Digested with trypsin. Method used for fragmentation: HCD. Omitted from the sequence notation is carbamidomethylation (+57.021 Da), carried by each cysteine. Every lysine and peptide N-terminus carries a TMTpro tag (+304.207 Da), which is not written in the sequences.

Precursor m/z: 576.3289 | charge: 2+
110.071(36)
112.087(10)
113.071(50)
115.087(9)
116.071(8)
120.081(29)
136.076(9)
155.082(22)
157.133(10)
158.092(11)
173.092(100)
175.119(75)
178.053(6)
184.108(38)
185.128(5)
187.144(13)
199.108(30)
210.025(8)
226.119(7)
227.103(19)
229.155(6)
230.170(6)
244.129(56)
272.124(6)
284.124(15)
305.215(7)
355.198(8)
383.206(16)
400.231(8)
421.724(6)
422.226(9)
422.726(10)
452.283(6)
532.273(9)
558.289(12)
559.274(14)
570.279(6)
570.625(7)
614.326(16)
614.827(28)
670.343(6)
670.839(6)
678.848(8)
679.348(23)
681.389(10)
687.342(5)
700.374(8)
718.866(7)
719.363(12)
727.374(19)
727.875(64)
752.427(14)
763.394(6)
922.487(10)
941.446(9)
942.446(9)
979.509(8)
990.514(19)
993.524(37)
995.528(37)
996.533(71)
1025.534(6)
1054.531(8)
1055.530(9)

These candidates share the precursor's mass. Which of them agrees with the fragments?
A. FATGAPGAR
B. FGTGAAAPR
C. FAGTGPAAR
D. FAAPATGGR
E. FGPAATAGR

A (FATGAPGAR). Number of matched b and y ions: 6 for A, 3 for B, 4 for C, 4 for D and 3 for E.

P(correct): 0.98
Peak annotations:
112.087 imm. R-NH3
120.081 imm. F
158.092 y1-NH3+
175.119 y1+
305.215 whole tag
383.206 y4-NH3+
400.231 y4+
452.283 b1+
681.389 b4+
700.374 y8+
752.427 b5+